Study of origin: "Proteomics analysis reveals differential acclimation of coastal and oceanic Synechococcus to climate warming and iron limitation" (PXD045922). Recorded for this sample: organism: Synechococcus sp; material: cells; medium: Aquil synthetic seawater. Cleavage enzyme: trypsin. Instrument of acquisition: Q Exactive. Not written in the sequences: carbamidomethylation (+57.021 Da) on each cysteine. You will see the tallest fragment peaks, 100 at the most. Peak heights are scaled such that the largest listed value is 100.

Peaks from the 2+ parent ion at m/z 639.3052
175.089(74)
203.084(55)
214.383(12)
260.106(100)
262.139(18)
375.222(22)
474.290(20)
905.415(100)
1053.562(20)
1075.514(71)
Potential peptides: {"AMGLSDNDVIDK": "tentative", "AMGLSDNDVLDK": "tentative"}
Leucine and isoleucine cannot be told apart here.
Observed mass: 1276.596 Da
Labelled peaks (first sequence): 175.089 (a2); 203.084 (b2); 260.106 (b3); 262.139 (y2); 375.222 (y3); 474.290 (y4); 905.415 (y8); 1075.514 (y10)